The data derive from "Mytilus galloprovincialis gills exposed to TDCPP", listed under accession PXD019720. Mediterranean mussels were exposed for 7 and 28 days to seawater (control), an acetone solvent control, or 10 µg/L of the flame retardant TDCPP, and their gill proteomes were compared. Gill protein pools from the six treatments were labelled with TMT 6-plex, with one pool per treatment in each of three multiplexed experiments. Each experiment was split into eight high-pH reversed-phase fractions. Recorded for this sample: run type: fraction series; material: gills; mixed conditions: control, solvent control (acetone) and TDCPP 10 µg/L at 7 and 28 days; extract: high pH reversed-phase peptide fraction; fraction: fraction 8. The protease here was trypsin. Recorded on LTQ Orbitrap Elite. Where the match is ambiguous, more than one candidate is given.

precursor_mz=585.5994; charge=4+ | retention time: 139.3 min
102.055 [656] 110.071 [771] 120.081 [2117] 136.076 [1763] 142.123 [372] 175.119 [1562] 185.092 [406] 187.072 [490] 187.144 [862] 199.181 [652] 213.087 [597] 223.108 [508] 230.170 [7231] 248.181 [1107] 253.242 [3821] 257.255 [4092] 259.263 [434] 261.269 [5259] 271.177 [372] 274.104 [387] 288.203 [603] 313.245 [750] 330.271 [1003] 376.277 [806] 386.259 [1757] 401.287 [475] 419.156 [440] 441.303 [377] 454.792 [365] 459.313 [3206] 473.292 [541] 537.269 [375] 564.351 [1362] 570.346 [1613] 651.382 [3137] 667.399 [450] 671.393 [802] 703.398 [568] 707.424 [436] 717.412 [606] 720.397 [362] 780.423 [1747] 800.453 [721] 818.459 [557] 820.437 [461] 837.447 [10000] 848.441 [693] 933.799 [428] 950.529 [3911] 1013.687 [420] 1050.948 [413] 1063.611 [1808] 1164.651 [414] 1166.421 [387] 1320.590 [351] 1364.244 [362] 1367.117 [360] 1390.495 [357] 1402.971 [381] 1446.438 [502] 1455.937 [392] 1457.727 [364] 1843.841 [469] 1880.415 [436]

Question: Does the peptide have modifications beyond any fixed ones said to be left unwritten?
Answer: Yep: a TMT 6/10/11-plex tag on K2 and a TMT 6/10/11-plex tag on K5.

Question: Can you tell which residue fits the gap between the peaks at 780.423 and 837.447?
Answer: The difference is 57.024, which corresponds to glycine (G), residue mass 57.021.

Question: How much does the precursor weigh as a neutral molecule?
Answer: 2338.368 Da, found by subtracting 1.00728 from the m/z and multiplying the difference by 4.

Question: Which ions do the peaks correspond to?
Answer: 175.119 -> y1 +R | 288.203 -> y2 +I | 401.287 -> y3 +L | 564.351 -> y4 +Y | 651.382 -> y5 +S | 780.423 -> y6 +E | 837.447 -> y7 +G | 950.529 -> y8 +I | 1063.611 -> y9 +L | 459.313 -> b2 +TK[TMT6plex] | 671.393 -> b4 +PD | 271.177 -> y2-17 | 441.303 -> b2-18 | 185.092 -> internal PD-28 | 187.072 -> internal GE | 213.087 -> internal PD | 274.104 -> internal GES | 473.292 -> internal DK[TMT6plex] | 570.346 -> internal K[TMT6plex]PD | 717.412 -> internal PDK[TMT6plex]F | 818.459 -> internal PDK[TMT6plex]FT | 102.055 -> E immonium | 120.081 -> F immonium | 136.076 -> Y immonium | 230.170 -> tag ion

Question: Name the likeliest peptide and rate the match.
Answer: TK[TMT6plex]PDK[TMT6plex]FTLIGESYLIR, 98%

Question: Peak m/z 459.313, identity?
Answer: At m/z 459.313 the ion is b2, which denotes the first 2 residues (TK), charge 1+.

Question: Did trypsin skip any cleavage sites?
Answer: Yes; the enzyme missed 1, after K5.

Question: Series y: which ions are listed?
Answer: y1, y2, y3, y4, y5, y6, y7, y8 and y9.

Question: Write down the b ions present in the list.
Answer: b2 and b4.